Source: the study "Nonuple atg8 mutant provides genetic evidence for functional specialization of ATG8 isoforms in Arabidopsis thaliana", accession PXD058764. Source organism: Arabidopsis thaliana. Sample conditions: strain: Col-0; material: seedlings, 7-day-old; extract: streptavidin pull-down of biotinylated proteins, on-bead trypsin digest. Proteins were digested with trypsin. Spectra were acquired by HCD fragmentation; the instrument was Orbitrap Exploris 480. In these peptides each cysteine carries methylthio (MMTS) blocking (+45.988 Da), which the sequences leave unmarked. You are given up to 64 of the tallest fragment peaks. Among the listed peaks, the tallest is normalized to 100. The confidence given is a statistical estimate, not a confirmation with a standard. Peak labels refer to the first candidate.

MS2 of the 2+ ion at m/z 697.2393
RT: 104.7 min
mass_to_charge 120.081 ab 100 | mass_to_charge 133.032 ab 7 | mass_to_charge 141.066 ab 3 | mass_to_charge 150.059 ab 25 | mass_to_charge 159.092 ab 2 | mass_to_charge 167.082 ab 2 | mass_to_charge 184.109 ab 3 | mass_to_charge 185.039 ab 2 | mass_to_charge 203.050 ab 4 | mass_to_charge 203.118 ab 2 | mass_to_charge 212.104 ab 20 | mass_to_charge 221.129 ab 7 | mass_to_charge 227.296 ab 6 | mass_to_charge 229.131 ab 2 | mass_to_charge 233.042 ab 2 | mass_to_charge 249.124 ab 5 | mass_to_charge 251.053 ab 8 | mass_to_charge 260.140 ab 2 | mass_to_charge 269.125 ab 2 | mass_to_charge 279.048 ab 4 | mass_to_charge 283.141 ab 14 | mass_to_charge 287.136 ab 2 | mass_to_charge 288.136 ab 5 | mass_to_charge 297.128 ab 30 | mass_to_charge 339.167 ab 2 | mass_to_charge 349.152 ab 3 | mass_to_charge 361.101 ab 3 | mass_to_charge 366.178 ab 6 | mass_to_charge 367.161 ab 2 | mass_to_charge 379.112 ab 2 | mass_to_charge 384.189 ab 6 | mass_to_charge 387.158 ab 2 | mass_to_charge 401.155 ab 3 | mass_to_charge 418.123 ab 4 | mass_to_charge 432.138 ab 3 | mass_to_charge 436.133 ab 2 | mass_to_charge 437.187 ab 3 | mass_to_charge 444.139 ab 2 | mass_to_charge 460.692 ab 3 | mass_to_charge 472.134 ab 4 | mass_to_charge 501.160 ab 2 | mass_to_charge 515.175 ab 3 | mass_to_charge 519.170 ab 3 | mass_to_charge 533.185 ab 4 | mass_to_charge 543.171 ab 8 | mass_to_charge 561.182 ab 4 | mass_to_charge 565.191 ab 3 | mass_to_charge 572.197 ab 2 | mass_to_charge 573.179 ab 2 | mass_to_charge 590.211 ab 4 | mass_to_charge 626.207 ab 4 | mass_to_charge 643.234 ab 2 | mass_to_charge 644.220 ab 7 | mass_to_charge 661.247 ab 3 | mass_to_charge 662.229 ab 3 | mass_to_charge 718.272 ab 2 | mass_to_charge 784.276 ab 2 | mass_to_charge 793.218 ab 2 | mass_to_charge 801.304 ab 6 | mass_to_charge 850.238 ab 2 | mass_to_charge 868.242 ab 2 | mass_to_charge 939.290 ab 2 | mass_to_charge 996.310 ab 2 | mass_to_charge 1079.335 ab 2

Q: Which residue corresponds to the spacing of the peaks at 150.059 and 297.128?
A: Measured gap 147.069 versus residue mass 147.068: a match to phenylalanine (F).

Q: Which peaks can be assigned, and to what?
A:
imm F: 120.08
y1: 150.06
internal-PN-CO: 184.11
internal-PN: 212.10
internal-TF-CO: 221.13
internal-TF: 249.12
a2: 251.05
internal-NAT-H2O: 269.13
b2: 279.05
internal-PNA: 283.14
internal-NAT: 287.14
y2: 297.13
internal-CPN: 361.10
internal-ATCG: 379.11
internal-PNAT: 384.19
internal-CPNA: 432.14
internal-NATC: 436.13
y4-H2O: 437.19
b4-H2O: 472.13
a5: 533.19
b5-H2O: 543.17
b5: 561.18
internal-PNATCG: 590.21
b6-H2O: 644.22
b6: 662.23
b7-H2O: 793.22
b8-H2O: 850.24
b8: 868.24
b9: 939.29
b10: 996.31

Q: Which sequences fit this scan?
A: ECPNATCGAGTFM
Confidence: near certain
Could also be: none